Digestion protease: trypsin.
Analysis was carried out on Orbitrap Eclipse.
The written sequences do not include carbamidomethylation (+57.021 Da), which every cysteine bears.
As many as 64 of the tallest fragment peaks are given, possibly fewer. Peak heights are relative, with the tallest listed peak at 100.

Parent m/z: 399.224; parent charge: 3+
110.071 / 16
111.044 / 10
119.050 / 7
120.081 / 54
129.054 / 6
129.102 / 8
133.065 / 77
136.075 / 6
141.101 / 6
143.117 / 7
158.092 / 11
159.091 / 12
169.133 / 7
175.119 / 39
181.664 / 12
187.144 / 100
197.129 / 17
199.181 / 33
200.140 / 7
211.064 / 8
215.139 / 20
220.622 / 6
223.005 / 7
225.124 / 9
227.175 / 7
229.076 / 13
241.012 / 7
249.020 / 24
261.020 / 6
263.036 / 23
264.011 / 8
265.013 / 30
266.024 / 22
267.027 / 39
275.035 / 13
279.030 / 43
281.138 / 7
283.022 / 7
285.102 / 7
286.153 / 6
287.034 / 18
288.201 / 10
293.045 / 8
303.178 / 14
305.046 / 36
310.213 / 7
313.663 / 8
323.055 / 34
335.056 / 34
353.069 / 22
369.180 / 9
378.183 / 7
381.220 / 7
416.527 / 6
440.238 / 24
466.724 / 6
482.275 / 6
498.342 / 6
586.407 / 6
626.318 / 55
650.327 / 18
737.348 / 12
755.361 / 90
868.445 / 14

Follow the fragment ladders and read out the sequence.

Neutral precursor mass: 1194.650 Da, from m/z 399.224 at charge 3+.

Beginning at water plus a proton (19.018), read the y ions from the C-terminus:
y1 175.119: +156.101 = R
y2 303.178: +128.059 = Q
y3 440.238: +137.060 = H
y4 626.318: +186.080 = W
y5 755.361: +129.043 = E
y6 868.445: +113.084 = L/I
Mass difference, last y ion to MH+: 327.21 = a gap that this step does not resolve

What the steps support is [327.21]LEWHQR; they leave the rest open. Read L as L or I.

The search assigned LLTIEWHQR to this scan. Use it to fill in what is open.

Gap 327.21 -> LLT (327.216)
Its calculated mass is 1194.651 Da, and the precursor gives 1194.650.

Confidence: 0.99
Fragment annotation:
- 175.119: y1+
- 303.178: y2+
- 440.238: y3+
- 220.622: y3++
- 626.318: y4+
- 313.663: y4++
- 755.361: y5+
- 378.183: y5++
- 868.445: y6+
- 227.175: b2+
- 158.092: y1-NH3+
- 286.153: y2-NH3+
- 737.348: y5-H2O+
- 369.180: y5-H2O++
- 310.213: b3-H2O+
- 199.181: a2+
- 110.071: H immonium
- 159.091: W immonium